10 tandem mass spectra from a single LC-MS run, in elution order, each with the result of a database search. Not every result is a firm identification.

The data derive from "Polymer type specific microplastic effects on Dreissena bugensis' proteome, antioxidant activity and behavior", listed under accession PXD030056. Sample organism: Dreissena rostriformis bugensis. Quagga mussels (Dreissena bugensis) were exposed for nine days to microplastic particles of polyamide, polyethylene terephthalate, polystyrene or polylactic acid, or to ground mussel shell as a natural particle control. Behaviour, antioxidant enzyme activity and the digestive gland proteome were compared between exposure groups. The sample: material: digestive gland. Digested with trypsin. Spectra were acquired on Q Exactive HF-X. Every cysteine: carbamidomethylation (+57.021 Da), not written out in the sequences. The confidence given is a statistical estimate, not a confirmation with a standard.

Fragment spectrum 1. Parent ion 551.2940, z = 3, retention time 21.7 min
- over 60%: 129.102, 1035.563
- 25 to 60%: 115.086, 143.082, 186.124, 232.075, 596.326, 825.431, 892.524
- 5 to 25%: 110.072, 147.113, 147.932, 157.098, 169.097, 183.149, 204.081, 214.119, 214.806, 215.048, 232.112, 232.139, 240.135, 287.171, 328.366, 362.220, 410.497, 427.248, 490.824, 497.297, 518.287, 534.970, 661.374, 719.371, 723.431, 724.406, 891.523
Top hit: ACVTGKPITQGGIHGR - highly likely
Mods: only the fixed ones
Theoretical neutral mass: 1650.8624 Da
Bonds covered: 6 of 15
Protein: glutamate dehydrogenase [NAD(P)(+)] (DPMN_024306, A0A9D4LPJ0)
Fragment ions: 1035.563 y(10), 232.075 b(2), 596.326 y(6), 825.431 y(8), 518.287 y(10)++, 204.081 a(2), 110.072 immonium H, 661.374 y(13)++, 287.171 int. TGK, 232.139 y(2)

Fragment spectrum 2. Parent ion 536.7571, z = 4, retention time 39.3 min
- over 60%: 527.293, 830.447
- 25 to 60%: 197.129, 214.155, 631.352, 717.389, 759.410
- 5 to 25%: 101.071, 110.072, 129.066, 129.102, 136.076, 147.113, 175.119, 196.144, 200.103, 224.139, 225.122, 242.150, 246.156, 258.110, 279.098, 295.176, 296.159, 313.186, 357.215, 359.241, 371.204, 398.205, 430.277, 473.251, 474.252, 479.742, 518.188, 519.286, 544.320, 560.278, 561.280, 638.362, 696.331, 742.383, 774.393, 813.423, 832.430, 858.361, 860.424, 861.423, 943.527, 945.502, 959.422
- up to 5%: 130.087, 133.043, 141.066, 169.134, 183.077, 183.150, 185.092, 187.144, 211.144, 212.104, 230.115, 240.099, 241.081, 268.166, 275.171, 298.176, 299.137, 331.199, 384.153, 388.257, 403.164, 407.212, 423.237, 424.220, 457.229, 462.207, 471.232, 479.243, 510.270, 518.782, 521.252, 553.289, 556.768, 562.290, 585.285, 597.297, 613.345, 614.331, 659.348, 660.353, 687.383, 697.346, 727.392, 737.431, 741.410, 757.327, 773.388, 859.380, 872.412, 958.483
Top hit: MREIVHM(ox)QAGQCGNQIGAK - about even; alternatively M(ox)REIVHMQAGQCGNQIGAK - about even
These differ only in where the modification sits.
Fragment ions under the best match: 129.102 y(1)-H2O, 101.071 immonium Q, 147.113 y(1), 110.072 immonium H, 521.252 b(8)++, 275.171 y(3), 556.768 b(9)++, 585.285 b(10)++, 133.043 immonium C(cam), 687.383 y(7), 130.087 y(1)-NH3, 457.229 b(7)++, 388.257 y(4)
Probably co-isolated: QLAQSNAIAR (2+), giving 175.119 y(1), 242.150 b(2), 246.156 y(2), 313.186 b(3), 359.241 y(3), 430.277 y(4), 544.320 y(5), 631.352 y(6), 759.410 y(7), 830.447 y(8)

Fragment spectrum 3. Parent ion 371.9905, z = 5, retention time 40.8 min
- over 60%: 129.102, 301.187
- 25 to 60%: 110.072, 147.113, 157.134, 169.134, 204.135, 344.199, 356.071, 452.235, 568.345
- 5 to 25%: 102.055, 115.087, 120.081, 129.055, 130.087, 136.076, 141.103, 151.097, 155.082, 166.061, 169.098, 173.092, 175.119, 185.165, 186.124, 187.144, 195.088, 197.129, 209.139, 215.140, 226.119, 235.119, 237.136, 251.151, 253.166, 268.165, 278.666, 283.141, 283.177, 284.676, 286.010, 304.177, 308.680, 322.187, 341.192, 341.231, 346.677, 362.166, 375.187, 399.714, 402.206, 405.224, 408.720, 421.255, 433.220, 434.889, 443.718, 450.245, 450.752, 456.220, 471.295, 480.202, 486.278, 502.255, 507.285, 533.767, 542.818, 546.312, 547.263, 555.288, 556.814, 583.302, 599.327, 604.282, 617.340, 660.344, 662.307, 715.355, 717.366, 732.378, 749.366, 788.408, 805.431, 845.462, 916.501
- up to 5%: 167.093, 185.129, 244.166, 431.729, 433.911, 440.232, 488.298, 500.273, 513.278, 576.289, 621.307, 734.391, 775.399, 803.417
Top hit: DKPHMNIGTIGHVDHGK - highly likely
Mods: none
Theoretical neutral mass: 1854.9159 Da
Bonds covered: 9 of 16
Protein: Elongation factor Tu (DPMN_118685, A0A9D4GGW5)
Fragment ions: 129.102 y(1)-H2O, 204.135 y(2), 110.072 immonium H, 147.113 y(1), 186.124 y(2)-H2O, 130.087 y(1)-NH3, 555.288 y(5), 362.166 b(6)++, 375.187 y(7)++, 341.192 y(3), 226.119 b(2)-H2O, 749.366 y(7), 346.677 y(6)++, 456.220 y(4), 502.255 y(10)-NH3++, 431.729 y(8)++

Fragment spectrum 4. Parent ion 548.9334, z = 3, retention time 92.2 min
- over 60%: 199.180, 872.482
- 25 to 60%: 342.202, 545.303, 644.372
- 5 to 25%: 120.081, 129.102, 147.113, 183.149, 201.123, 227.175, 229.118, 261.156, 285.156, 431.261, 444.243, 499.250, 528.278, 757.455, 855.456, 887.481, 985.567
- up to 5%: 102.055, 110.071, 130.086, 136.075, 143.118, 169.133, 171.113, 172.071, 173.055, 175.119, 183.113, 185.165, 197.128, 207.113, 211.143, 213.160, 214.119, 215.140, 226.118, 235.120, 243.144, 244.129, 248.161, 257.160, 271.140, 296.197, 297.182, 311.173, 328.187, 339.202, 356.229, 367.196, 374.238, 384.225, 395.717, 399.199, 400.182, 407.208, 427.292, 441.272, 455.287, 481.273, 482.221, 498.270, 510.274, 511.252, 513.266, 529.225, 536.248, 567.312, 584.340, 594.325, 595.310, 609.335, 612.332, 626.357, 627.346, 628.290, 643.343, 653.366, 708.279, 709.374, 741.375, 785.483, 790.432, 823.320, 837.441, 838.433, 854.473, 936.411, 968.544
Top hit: VANPVVELDGDEMTR - highly likely
Mods: none
Theoretical neutral mass: 1643.7825 Da
Bonds covered: 8 of 14
Protein: Isocitrate dehydrogenase [NADP] (DPMN_020982, A0A9D4NM55)
Fragment ions: 285.156 b(3), 823.320 y(7), 536.248 y(4), 175.119 y(1), 407.208 y(3), 936.411 y(8), 143.118 a(2), 171.113 b(2), 102.055 immonium E, 481.273 b(5), 257.160 a(3)

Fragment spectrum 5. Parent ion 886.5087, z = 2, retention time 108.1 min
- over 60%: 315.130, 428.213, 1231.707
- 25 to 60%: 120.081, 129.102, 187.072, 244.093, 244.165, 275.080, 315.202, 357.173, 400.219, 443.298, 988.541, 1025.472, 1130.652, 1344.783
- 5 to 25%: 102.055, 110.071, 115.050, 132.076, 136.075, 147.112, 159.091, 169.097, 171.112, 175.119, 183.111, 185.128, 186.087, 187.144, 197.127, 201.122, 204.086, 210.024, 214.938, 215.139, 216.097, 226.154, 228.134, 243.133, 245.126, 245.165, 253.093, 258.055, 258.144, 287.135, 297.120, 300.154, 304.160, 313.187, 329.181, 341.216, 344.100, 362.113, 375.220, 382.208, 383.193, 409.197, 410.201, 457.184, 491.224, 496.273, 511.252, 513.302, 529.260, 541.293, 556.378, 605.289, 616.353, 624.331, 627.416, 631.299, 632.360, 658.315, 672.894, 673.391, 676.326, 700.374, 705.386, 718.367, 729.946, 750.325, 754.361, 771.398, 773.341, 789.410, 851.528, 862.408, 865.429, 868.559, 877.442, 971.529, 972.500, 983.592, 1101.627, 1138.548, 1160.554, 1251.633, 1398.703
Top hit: AGGEILTFDQLALKAPK - highly likely
Mods: none
Theoretical neutral mass: 1770.9880 Da
Bonds covered: 13 of 16
Protein: Large ribosomal subunit protein uL15/eL18 domain-containing protein (DPMN_035853, A0A9D4MBF6)
Fragment ions: 315.130 b(4), 1231.707 y(11), 428.213 b(5), 244.165 y(2), 129.102 y(1)-H2O, 1344.783 y(12), 400.219 a(5), 315.202 y(3), 244.093 int. DQ, 1130.652 y(10), 443.298 y(4), 120.081 immonium F, 187.072 int. GE, 357.173 int. DQL, 983.592 y(9), 300.154 int. GEI, 147.112 y(1), 410.201 b(5)-H2O, 287.135 a(4), 186.087 b(3), 541.293 b(6), 627.416 y(6), 513.302 a(6), 556.378 y(5), 868.559 y(8), 789.410 b(8), 297.120 b(4)-H2O, 771.398 b(8)-H2O, 226.154 y(2)-H2O, 673.391 y(12)++ isotope, 672.894 y(12)++, 624.331 b(7)-H2O, 185.128 int. LA, 616.353 y(11)++, 243.133 int. EI, 851.528 y(8)-NH3, 313.187 int. QLA, 197.127 int. LT-H2O, 216.097 int. DQ-CO, 187.144 int. LT-CO, 115.050 int. GG, 215.139 int. LT, 102.055 immonium E, 169.097 int. AP

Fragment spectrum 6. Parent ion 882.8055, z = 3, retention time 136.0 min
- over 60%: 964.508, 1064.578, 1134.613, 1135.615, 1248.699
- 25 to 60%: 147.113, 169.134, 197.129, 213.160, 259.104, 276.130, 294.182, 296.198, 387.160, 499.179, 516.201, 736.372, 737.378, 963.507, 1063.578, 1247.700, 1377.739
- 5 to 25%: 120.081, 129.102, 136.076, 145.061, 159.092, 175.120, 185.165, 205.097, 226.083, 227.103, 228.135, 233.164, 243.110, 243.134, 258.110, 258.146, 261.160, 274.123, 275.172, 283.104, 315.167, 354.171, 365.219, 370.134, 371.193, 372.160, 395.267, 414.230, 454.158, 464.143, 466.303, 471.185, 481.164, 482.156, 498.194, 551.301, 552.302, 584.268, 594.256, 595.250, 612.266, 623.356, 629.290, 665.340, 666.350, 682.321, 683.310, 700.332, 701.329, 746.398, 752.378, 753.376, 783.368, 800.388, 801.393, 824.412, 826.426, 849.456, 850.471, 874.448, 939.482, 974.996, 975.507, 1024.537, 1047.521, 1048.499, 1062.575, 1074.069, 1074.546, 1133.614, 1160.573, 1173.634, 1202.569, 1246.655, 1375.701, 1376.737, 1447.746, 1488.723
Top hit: FGVPVVVAINGFASDTQAEKELVQK - highly likely
Mods: none
Theoretical neutral mass: 2645.4065 Da
Bonds covered: 9 of 24
Protein: C-1-tetrahydrofolate synthase, cytoplasmic (DPMN_089028, A0A9D4KVM2)
Fragment ions: 147.113 y(1), 129.102 y(1)-H2O, 120.081 immonium F, 939.482 y(17)++, 205.097 b(2), 974.996 y(18)++, 1024.537 y(19)++, 275.172 y(2), 258.146 y(2)-NH3, 1375.701 y(12), 1074.069 y(20)++, 1173.634 y(10)

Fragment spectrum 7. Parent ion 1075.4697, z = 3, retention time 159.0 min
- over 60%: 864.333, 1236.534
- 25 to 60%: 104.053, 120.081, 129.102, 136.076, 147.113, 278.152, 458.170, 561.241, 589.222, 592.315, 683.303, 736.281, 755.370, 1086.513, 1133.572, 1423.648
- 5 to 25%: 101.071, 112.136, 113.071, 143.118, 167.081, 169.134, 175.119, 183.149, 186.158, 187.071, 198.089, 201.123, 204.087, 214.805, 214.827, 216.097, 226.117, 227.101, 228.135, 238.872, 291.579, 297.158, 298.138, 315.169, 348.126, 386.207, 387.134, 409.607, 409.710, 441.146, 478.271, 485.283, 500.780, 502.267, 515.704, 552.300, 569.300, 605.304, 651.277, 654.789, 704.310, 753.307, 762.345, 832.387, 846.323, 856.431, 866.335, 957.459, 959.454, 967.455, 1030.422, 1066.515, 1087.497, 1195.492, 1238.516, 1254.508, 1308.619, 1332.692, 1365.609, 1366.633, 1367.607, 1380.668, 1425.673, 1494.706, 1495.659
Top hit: CPESM(ox)FQPSFLGM(ox)ESAGIHETTYNSIMK - highly likely
Mods: oxidation on M5 and oxidation on M13
Theoretical neutral mass: 3223.3970 Da
Bonds covered: 9 of 27
Protein: Actin (DPMN_146333, A0A9D4F5N1)
Fragment ions: 120.081 immonium F, 136.076 immonium Y, 129.102 y(1)-H2O, 755.370 y(6), 592.315 y(5), 104.053 immonium M, 147.113 y(1), 278.152 y(2), 1086.513 y(9), 502.267 int. PSFLG, 856.431 y(7), 387.134 b(3), 478.271 y(4), 1367.607 y(24)-NH3++, 216.097 int. SAG, 297.158 int. NSI-H2O, 101.071 immonium Q, 957.459 y(8), 198.089 int. SAG-H2O, 315.169 int. NSI, 832.387 y(15)-NH3++

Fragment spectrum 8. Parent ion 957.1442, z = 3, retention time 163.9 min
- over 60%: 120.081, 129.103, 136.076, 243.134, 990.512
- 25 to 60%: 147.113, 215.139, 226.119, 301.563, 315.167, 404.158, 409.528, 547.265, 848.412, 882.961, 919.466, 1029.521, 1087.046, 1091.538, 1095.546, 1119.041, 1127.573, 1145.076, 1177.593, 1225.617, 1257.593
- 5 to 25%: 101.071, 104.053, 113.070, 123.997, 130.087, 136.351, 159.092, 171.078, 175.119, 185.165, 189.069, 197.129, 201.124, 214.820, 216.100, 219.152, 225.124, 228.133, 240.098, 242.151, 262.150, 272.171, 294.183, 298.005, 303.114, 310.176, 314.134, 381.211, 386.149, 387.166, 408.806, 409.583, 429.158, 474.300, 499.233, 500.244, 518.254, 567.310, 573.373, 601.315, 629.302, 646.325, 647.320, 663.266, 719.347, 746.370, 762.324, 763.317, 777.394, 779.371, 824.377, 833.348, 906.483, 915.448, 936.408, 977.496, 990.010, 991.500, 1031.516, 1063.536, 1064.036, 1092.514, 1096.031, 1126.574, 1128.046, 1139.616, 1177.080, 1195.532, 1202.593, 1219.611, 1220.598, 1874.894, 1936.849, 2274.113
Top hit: GMNTLVQM(ox)VDELSNEERNLLSVAYK - almost certain
Mods: oxidation on M8
Theoretical neutral mass: 2868.3997 Da
Bonds covered: 12 of 24
Protein: 14-3-3 domain-containing protein (DPMN_187485, A0A9D4I938)
Fragment ions: 129.103 y(1)-H2O, 136.076 immonium Y, 1127.573 y(19)++, 404.158 b(4), 1119.041 y(19)-NH3++, 147.113 y(1), 882.961 y(15)++, 1064.036 y(18)++ isotope, 310.176 y(2), 499.233 b(5)-H2O, 381.211 y(3), 1177.080 y(20)++, 990.010 y(17)++, 567.310 y(5), 386.149 b(4)-H2O, 104.053 immonium M, 101.071 immonium Q, 1063.536 y(18)++, 189.069 b(2), 130.087 y(1)-NH3, 303.114 b(3)

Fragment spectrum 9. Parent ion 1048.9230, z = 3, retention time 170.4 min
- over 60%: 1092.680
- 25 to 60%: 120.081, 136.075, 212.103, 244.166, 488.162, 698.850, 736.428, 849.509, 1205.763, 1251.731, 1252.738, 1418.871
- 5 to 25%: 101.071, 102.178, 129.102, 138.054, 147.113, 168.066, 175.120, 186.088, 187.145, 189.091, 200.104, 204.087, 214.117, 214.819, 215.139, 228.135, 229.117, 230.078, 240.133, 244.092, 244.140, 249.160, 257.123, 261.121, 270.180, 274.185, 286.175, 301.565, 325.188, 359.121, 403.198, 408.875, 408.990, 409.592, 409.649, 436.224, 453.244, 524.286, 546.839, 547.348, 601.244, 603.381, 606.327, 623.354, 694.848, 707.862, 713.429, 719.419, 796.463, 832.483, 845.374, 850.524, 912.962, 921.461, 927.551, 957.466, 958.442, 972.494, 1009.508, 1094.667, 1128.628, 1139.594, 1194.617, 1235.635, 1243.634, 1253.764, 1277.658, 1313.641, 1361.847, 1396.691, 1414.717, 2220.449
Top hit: NDEELDKLLSGVTIAQGGVLPNIQAVLLPK - highly likely
Mods: none
Theoretical neutral mass: 3143.7442 Da
Bonds covered: 13 of 29
Protein: Histone H2A (DPMN_191183, A0A9D3XZ33)
Fragment ions: 1092.680 y(10), 244.166 y(2), 1205.763 y(11), 698.850 b(13)-H2O++, 488.162 b(4), 1418.871 y(14), 453.244 int. PNIQ, 230.078 b(2), 129.102 y(1)-H2O, 546.839 y(10)++, 1094.667 y(22)++, 1313.641 b(12), 623.354 int. PNIQAV, 1396.691 b(13)-H2O, 325.188 int. LPN, 603.381 y(11)++, 1361.847 y(13), 147.113 y(1), 101.071 immonium Q, 1414.717 b(13), 214.117 int. GGV, 601.244 b(5), 957.466 b(8), 524.286 int. PNIQA, 359.121 b(3), 707.862 b(13)++, 257.123 int. AQG, 270.180 int. GVL, 286.175 int. TIA

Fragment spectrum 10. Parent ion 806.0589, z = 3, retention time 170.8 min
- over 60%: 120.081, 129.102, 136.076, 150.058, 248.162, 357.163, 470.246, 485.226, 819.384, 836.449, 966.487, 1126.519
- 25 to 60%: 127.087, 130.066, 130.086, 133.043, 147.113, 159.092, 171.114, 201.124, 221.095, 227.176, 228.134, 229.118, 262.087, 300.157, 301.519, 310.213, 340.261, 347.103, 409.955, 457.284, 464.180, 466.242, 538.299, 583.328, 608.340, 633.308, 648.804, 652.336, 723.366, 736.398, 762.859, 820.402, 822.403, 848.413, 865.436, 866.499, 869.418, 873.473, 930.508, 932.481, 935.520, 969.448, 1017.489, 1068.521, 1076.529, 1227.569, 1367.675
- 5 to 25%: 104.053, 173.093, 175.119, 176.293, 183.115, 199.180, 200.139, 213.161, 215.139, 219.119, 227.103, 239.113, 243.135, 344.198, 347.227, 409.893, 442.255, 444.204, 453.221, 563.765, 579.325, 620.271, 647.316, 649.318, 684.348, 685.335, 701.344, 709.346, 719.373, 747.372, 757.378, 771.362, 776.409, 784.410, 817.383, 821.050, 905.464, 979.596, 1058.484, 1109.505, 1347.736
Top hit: CPVLYWLSGLTCTEQNFVTK - almost certain
Mods: only the fixed ones
Theoretical neutral mass: 2415.1603 Da
Bonds covered: 15 of 19
Protein: S-formylglutathione hydrolase (DPMN_143380, A0A9D4JJM2)
Fragment ions: 1126.519 y(9), 819.384 b(6), 357.163 b(3), 966.487 y(8), 129.102 y(1)-H2O, 120.081 immonium F, 470.246 b(4), 248.162 y(2), 136.076 immonium Y, 633.308 b(5), 147.113 y(1), 1227.569 y(10), 865.436 y(7), 1076.529 b(9), 133.043 a(1), 932.481 b(7), 130.086 y(1)-NH3, 608.340 y(5), 159.092 immonium W, 736.398 y(6), 310.213 int. PVL, 848.413 y(7)-NH3, 563.765 y(9)++, 347.227 y(3), 1109.505 y(9)-NH3, 719.373 y(6)-NH3